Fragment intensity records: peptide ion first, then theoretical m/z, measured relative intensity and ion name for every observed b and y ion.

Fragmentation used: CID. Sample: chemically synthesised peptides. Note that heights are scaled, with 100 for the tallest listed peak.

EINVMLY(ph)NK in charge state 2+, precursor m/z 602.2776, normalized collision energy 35
243.134	14	b2
261.156	3	y2
357.177	34	b3
374.659	1	y5^2+
424.193	7	y6^2+
456.245	4	b4
481.214	3	y7^2+
504.185	16	y3
537.756	19	y8^2+
587.286	18	b5
617.269	2	y4
700.370	41	b6
847.378	100	y6
943.399	7	b7
961.421	3	y7
1057.442	24	b8
1074.505	1	y8

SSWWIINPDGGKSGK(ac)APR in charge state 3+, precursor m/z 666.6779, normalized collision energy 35
272.172	2	y2
343.209	17	y3
361.151	9	b3
393.235	2	y7^2+
421.746	2	y8^2+
450.257	10	y9^2+
507.770	4	y10^2+
547.230	32	b4
556.296	67	y11^2+
570.336	5	y5
613.318	70	y12^2+
657.368	19	y6
660.314	15	b5
669.860	2	y13^2+
726.402	77	y14^2+
773.398	21	b6
785.463	2	y7
819.442	100	y15^2+
828.412	2	b15^2+
842.484	6	y8
887.441	8	b7
899.506	14	y9
912.481	10	y16^2+
1014.533	2	y10
1111.585	7	y11

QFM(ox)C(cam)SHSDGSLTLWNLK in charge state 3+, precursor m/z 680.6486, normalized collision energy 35
260.197	3	y2
276.134	3	b2
337.205	3	y5^2+
374.240	15	y3
387.729	7	y6^2+
404.149	3	b6^2+
423.170	7	b3
444.271	6	y7^2+
447.665	3	b7^2+
487.787	4	y8^2+
505.179	4	b8^2+
516.298	3	y9^2+
533.690	4	b9^2+
560.319	86	y4
573.811	3	y10^2+
577.206	7	b10^2+
583.200	4	b4
617.327	13	y11^2+
633.748	8	b11^2+
670.232	15	b5
673.403	38	y5
729.373	11	y13^2+
740.813	4	b13^2+
774.451	100	y6
807.291	3	b6
809.388	18	y14^2+
833.853	4	b14^2+
882.906	32	y15^2+
887.535	17	y7
890.875	4	b15^2+
894.323	1	b7
947.417	6	b16^2+
956.440	6	y16^2+
974.567	7	y8
1031.588	15	y9
1146.615	8	y10
1233.647	8	y11

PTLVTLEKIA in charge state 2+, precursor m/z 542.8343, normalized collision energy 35
199.108	6	b2
203.139	7	y2
312.192	10	b3
331.234	7	y3
387.242	1	y7^2+
411.260	20	b4
441.768	22	b8^2+
443.784	2	y8^2+
460.277	10	y4
494.308	7	y9^2+
498.310	100	b9^2+
512.308	15	b5
573.361	11	y5
625.392	9	b6
674.408	39	y6
754.435	24	b7
773.477	19	y7
882.529	52	b8
886.561	22	y8
987.608	4	y9
995.614	7	b9

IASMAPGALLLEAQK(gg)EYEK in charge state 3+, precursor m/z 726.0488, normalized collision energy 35
272.160	3	b3
439.219	2	y3
474.238	2	b5
568.261	6	y4
682.856	7	y10^2+
803.428	1	y13^2+
810.399	1	y5
851.954	33	y14^2+
887.473	13	y15^2+
938.458	1	y6
952.993	5	y16^2+
996.509	100	y17^2+
1009.495	1	y7
1032.027	5	y18^2+

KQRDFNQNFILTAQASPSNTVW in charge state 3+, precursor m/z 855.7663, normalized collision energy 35
589.789	4	b9^2+
646.331	11	b10^2+
703.341	19	y6
753.397	7	b12^2+
789.400	11	b6
790.373	6	y7
931.979	20	b16^2+
989.469	2	y9
1024.021	2	b18^2+
1060.506	3	y10
1081.043	4	b19^2+
1131.567	20	b20^2+
1161.553	3	y11
1181.101	100	b21^2+
1274.638	2	y12

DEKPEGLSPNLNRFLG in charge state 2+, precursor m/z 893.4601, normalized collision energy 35
373.172	1	b3
465.761	2	y8^2+
492.293	3	y4
599.267	5	b5
606.336	6	y5
656.289	1	b6
707.378	29	y13^2+
719.420	4	y6
725.868	4	b13^2+
769.373	9	b7
771.425	45	y14^2+
799.402	6	b14^2+
833.463	3	y7
835.947	100	y15^2+
856.405	30	b8
930.516	40	y8
1017.548	40	y9
1067.500	1	b10
1130.632	7	y10
1180.584	2	b11
1187.653	24	y11
1294.627	2	b12
1316.696	4	y12
1413.749	73	y13

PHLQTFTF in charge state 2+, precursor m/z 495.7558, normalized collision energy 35
166.086	50	y1
235.119	15	b2
267.134	71	y2
348.203	21	b3
362.692	5	b6^2+
413.216	38	b7^2+
414.202	29	y3
447.229	5	y7^2+
476.262	48	b4
515.250	24	y4
577.309	26	b5
643.309	9	y5
724.378	100	b6
756.393	3	y6
825.425	89	b7